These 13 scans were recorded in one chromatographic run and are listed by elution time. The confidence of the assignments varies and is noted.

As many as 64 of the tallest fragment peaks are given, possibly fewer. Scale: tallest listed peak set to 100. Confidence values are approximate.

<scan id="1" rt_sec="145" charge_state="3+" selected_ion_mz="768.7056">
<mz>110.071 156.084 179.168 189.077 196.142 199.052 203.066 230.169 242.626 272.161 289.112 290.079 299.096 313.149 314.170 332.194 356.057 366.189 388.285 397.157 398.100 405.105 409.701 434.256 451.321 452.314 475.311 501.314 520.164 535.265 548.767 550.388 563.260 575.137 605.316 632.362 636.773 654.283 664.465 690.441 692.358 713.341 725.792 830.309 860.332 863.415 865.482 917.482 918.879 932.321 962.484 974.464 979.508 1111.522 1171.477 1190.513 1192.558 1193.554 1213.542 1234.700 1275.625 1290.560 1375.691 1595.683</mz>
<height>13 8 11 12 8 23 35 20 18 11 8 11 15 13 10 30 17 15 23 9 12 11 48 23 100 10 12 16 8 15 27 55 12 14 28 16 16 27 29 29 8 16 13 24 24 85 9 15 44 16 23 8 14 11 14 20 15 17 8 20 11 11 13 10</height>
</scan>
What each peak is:
451.321,y1
550.388,y2
605.316,b4
692.358,b5
863.415,b7
962.484,b8
1192.558,b10
1290.560,b11-NH3
405.105,internal DC(cam)E
1193.554,b10 M+1
Interpretation: (tmtpro)-AGGDSGNVDDDC(cam)ERVK(tmtpro) isolated at M+2
Conf.: toss-up
Alternative assignments: (tmtpro)-AGGDSGN(deam)VDDDC(cam)ERVK(tmtpro) isolated at M+1 (long shot)
A deamidated peptide is hard to tell from a heavier isotope of the unmodified one.

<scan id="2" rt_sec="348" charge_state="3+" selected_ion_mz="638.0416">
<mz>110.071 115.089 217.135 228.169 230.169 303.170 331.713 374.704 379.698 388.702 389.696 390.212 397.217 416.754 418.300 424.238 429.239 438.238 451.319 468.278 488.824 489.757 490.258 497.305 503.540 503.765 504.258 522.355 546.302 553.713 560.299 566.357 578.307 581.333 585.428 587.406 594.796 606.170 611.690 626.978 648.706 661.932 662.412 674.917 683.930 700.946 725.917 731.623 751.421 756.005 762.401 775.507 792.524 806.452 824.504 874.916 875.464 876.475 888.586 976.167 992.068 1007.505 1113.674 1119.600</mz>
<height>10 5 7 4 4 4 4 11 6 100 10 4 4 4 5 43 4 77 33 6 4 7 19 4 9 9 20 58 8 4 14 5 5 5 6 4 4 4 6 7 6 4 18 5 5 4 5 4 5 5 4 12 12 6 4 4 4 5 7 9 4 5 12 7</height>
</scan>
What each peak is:
451.319,y1
522.355,y2
468.278,b1
303.170,b2(2+)
388.702,b4(2+)
875.464,b5
438.238,b5(2+)
503.765,b6(2+)
1119.600,b7
560.299,b7(2+)
379.698,b4-H2O(2+)
429.239,b5-H2O(2+)
110.071,immonium H
Interpretation: (tmtpro)-YHGNVMLLRAK(tmtpro) isolated at M+2
Conf.: very likely

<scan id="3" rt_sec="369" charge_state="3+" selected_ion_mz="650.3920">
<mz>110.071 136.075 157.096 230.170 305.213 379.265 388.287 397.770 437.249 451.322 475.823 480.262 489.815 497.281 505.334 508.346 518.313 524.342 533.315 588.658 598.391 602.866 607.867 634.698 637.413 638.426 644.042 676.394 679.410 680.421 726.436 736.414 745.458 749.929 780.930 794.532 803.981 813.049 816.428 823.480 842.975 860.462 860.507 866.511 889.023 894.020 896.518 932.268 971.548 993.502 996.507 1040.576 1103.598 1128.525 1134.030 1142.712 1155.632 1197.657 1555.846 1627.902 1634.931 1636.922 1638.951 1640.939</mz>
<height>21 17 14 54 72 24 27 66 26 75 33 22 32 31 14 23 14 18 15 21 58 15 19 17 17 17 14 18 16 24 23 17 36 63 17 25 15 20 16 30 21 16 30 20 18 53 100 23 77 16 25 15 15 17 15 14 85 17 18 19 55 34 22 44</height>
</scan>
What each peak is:
451.322,y1
598.391,y2
745.458,y3
971.548,y5
1155.632,y7
794.532,b2
397.770,b2(2+)
489.815,b4(2+)
602.866,b6(2+)
676.394,b7(2+)
749.929,b8(2+)
1040.576,y6-H2O
305.213,tag ion
Interpretation: (tmtpro)-GK(tmtpro)PSPEFFK(tmtpro)
Conf.: very likely

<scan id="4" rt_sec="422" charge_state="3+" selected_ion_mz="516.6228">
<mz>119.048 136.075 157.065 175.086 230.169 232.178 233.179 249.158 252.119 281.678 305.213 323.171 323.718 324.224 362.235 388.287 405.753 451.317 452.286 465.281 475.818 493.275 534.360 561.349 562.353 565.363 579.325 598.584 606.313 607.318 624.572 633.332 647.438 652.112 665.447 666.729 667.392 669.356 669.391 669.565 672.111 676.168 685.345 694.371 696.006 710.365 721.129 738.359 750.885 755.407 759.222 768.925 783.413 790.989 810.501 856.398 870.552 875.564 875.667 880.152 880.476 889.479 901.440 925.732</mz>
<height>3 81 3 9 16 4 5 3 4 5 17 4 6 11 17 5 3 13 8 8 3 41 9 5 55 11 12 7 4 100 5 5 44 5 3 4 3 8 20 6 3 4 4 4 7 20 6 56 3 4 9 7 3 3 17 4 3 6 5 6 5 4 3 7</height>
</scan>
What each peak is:
451.317,y1
534.360,y2
647.438,y3
324.224,y3(2+)
810.501,y4
405.753,y4(2+)
362.235,b1
493.275,b2
607.318,b3
738.359,b4
465.281,a2
579.325,a3
710.365,a4
136.075,immonium Y
305.213,tag ion
Interpretation: (tmtpro)-GMNMYLT(-h2o)K(tmtpro)
Conf.: very likely

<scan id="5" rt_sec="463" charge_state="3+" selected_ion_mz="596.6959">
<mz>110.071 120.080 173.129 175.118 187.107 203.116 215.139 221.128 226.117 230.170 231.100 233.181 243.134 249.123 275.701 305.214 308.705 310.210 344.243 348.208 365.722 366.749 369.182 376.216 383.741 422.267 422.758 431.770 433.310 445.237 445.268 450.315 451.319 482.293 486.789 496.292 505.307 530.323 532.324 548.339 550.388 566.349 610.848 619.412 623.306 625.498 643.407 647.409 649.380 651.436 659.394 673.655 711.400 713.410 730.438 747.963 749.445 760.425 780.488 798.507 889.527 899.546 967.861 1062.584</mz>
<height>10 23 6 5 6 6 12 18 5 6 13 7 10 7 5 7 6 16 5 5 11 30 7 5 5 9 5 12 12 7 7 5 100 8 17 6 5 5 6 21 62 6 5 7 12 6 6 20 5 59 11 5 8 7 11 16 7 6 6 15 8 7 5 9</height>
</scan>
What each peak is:
451.319,y1
550.388,y2
275.701,y2(2+)
651.436,y3
798.507,y4
899.546,y5
548.339,b2
647.409,b3
889.527,b5
445.268,b5(2+)
433.310,y1-H2O
780.488,y4-H2O
530.323,b2-H2O
486.789,b6-H2O(2+)
610.848,b8-H2O(2+)
619.412,a3
215.139,internal LE-CO
221.128,internal TF-CO
243.134,internal LE
249.123,internal TF
120.080,immonium F
305.214,tag ion
Interpretation: K(tmtpro)DVLETFTVK(tmtpro)
Conf.: toss-up
Alternative assignments: (tmtpro)-KDVLETFTVK(tmtpro) (toss-up)
The peaks do not settle the modification site.

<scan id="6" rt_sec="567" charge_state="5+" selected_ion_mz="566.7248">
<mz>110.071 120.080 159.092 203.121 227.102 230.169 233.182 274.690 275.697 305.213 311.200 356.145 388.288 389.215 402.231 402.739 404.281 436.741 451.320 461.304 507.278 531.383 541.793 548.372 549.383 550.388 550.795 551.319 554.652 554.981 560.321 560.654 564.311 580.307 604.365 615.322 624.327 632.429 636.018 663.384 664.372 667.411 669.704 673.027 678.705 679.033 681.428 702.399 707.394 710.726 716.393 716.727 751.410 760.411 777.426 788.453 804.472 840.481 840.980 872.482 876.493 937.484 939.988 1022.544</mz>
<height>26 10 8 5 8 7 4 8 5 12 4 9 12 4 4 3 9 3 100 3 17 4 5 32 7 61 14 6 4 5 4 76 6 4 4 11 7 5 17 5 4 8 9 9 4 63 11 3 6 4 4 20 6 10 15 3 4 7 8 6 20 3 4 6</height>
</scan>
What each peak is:
451.320,y1
550.388,y2
275.697,y2(2+)
681.428,y3
404.281,b1
564.311,b2
663.384,b3
777.426,b4
876.493,b5
507.278,b6(2+)
550.795,b7(2+)
624.327,b8(2+)
840.481,b9(2+)
560.654,b9(3+)
636.018,b11(3+)
679.033,b12(3+)
716.727,b13(3+)
760.411,b14(3+)
541.793,b7-H2O(2+)
615.322,b8-H2O(2+)
227.102,internal PE
356.145,internal PEE
667.411,internal SFK(tmtpro)
804.472,internal HSFK(tmtpro)
110.071,immonium H
120.080,immonium F
305.213,tag ion
840.980,b9(2+) M+1
Interpretation: (tmtpro)-VC(cam)VNVHSFK(tmtpro)PEELMVK(tmtpro) isolated at M+1
Conf.: near certain

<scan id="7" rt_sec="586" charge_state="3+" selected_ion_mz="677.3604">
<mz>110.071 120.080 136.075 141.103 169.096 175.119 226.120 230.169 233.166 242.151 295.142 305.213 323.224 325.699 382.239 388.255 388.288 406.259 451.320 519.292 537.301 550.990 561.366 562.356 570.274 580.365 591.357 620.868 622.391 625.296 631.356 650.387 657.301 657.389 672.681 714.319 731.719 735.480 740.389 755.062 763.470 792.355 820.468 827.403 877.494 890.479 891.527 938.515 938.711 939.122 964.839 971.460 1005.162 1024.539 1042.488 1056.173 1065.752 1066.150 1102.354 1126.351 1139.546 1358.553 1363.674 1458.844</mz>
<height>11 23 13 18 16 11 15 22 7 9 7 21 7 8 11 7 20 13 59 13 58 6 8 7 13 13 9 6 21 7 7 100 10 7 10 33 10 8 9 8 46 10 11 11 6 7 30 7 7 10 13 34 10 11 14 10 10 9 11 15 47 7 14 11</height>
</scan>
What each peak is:
175.119,y1
657.301,y5
714.319,y6
827.403,y7
971.460,y9
1042.488,y10
1139.546,y11
570.274,y11(2+)
406.259,b1
537.301,b2
650.387,b3
763.470,b4
891.527,b5
625.296,y12-H2O(2+)
1363.674,y13-NH3
519.292,b2-H2O
622.391,a3
141.103,internal PA-CO
169.096,internal PA
226.120,internal QP
242.151,internal LQ
136.075,immonium Y
305.213,tag ion
Interpretation: (tmtpro)-TMLLQPAGSLGS(-h2o)YSYR
Conf.: toss-up
Alternative assignments: (tmtpro)-TMLLQPAGSLGSYS(-h2o)YR (long shot)
The peaks do not settle the modification site.

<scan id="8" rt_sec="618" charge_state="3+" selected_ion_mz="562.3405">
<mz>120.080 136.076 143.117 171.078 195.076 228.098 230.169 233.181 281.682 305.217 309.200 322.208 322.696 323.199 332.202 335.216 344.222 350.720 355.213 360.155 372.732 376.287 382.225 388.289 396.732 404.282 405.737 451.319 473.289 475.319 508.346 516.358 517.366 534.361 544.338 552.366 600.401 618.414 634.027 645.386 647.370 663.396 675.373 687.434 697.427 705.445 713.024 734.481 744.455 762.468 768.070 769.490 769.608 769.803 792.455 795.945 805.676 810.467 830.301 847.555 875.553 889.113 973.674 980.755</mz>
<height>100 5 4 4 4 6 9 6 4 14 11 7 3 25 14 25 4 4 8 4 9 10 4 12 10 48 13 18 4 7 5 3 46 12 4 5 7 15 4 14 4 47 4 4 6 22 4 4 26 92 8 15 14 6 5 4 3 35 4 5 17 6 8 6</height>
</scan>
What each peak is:
451.319,y1
534.361,y2
663.396,y3
332.202,y3(2+)
810.467,y4
405.737,y4(2+)
404.282,b1
517.366,b2
618.414,b3
705.445,b4
762.468,b5
875.553,b6
645.386,y3-H2O
323.199,y3-H2O(2+)
792.455,y4-H2O
396.732,y4-H2O(2+)
600.401,b3-H2O
687.434,b4-H2O
744.455,b5-H2O
376.287,a1
847.555,a6
360.155,internal FET(-h2o)
120.080,immonium F
Interpretation: (tmtpro)-VLTSGIFET(-h2o)K(tmtpro)
Conf.: toss-up
Alternative assignments: (tmtpro)-VLTSGIFE(-h2o)TK(tmtpro) (long shot)
The peaks do not settle the modification site.

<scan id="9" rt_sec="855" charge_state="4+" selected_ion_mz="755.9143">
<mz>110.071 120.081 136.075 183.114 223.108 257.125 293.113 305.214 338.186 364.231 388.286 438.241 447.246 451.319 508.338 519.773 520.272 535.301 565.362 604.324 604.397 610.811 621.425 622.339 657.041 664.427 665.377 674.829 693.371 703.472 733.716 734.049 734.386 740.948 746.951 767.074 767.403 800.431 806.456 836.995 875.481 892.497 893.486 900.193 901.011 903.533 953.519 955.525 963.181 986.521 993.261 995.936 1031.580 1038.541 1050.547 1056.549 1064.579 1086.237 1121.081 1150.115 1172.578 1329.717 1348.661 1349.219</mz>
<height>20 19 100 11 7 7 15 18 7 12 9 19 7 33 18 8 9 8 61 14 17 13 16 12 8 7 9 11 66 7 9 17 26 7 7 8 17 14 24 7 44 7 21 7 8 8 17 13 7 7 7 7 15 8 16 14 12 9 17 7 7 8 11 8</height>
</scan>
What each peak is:
451.319,y1
565.362,y2
664.427,y3
901.011,y12(2+)
535.301,b2
622.339,b3
693.371,b4
806.456,b5
893.486,b6
1056.549,b7
1348.661,b9
986.521,b14(2+)
1050.547,b15(2+)
1031.580,y6-NH3
892.497,y12-NH3(2+)
604.324,b3-H2O
875.481,b6-H2O
1038.541,b7-H2O
665.377,a4
257.125,internal QQ
293.113,internal YE
364.231,internal LLH
110.071,immonium H
120.081,immonium F
136.075,immonium Y
305.214,tag ion
Interpretation: (tmtpro)-TESALSYYEFLLHIQQQVNK(tmtpro) isolated at M+1
Conf.: near certain

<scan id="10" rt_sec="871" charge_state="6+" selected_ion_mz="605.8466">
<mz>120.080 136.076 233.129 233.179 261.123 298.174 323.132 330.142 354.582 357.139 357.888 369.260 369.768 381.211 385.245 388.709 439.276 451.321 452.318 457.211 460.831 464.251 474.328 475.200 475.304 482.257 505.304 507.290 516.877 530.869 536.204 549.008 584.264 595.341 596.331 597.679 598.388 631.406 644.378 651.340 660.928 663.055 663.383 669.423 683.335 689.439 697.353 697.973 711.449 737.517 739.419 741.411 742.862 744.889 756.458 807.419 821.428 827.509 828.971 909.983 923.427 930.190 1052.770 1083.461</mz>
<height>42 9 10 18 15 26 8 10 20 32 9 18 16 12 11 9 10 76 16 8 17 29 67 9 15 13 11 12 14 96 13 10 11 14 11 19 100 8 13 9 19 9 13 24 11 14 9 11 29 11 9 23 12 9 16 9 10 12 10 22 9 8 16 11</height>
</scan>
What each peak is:
451.321,y1
598.388,y2
669.423,y3
756.458,y4
737.517,b1
369.260,b1(2+)
474.328,b3(2+)
530.869,b4(2+)
660.928,b6(2+)
711.449,b7(2+)
739.419,y4-NH3
233.129,internal PY-CO
261.123,internal PY
357.139,internal PGSD
120.080,immonium F
136.076,immonium Y
Interpretation: (tmtpro)-K(tmtpro)PLLPYTPGSDVAGVIEAVGDNASAFK(tmtpro) isolated at M+1
Conf.: very likely

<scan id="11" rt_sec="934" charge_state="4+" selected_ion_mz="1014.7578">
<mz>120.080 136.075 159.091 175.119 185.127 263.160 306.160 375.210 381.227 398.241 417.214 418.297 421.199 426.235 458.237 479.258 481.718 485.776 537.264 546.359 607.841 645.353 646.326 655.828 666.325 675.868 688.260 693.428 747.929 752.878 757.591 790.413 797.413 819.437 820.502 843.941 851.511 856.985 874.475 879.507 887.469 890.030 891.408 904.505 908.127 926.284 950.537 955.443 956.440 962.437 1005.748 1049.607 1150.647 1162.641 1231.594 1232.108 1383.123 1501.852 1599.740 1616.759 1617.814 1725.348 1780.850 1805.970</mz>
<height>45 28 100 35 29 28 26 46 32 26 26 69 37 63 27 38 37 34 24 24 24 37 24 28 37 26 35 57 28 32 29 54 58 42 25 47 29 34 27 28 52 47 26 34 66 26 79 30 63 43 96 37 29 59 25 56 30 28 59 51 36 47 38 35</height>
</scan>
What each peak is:
175.119,y1
666.325,y5
1616.759,y13
962.437,y16(2+)
1231.594,y22(2+)
418.297,b1
546.359,b2
693.428,b3
879.507,b4
950.537,b5
1049.607,b6
1150.647,b7
1599.740,y13-NH3
851.511,a4
426.235,internal PSAGL
458.237,internal WAVT
120.080,immonium F
136.075,immonium Y
159.091,immonium W
Interpretation: (tmtpro)-LQFWAVTAENEPSAGLLSGYPFQC(cam)LGFTPEHQR isolated at M+1
Conf.: very likely

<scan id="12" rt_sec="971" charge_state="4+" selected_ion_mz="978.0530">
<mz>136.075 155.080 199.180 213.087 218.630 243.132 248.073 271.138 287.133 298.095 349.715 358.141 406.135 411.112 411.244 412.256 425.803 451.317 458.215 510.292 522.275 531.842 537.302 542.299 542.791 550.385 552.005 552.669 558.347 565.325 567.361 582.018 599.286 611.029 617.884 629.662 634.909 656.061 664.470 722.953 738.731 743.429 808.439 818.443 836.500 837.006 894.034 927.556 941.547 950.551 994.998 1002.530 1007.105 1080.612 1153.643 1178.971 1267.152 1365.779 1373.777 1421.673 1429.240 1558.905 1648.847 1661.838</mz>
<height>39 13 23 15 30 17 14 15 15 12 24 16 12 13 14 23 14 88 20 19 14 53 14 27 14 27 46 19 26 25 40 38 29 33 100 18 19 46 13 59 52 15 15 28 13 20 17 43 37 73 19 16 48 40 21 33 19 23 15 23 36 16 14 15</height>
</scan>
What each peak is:
451.317,y1
550.385,y2
425.803,b2(2+)
531.842,b4(2+)
567.361,b5(2+)
617.884,b6(2+)
722.953,b8(2+)
837.006,b10(2+)
1080.612,b15(2+)
950.551,b13-H2O(2+)
1153.643,b16-NH3(2+)
510.292,internal PLLDA
136.075,immonium Y
Interpretation: (tmtpro)-K(tmtpro)IPDATPLLDASSLEYLFAQGQYDLVK(tmtpro) isolated at M+1
Conf.: very likely

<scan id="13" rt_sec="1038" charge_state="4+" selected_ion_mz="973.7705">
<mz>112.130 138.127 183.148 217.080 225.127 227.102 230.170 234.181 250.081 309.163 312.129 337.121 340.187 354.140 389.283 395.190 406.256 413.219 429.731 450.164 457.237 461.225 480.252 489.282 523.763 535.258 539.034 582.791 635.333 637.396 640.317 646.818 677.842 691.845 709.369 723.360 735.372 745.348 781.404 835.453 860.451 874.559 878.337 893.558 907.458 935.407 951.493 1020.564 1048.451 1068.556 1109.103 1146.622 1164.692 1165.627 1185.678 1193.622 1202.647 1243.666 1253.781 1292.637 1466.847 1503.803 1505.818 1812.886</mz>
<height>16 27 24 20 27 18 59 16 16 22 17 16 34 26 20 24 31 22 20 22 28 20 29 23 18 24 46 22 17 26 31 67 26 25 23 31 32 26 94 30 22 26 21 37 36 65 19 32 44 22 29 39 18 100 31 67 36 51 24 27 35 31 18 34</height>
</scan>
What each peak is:
637.396,y2
1505.818,y10
1109.103,y16(2+)
1165.627,y17(2+)
1243.666,y19(2+)
635.333,b3
835.453,b5
1292.637,b9
951.493,y13-H2O(2+)
Interpretation: (tmtpro)-QDSLSSQNQLGVLPLSWDIPELVNMGQWK(tmtpro) isolated at M+1
Conf.: very likely

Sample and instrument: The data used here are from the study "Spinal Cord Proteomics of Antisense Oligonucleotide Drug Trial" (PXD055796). The sample under study is from Homo sapiens. Sample conditions: run type: fraction series; material: spinal cord tissue; extract: high-pH reversed-phase peptide fraction; fraction: 23. Protein cleavage by trypsin. Peptides were fragmented with HCD and the spectra were recorded on Orbitrap Astral.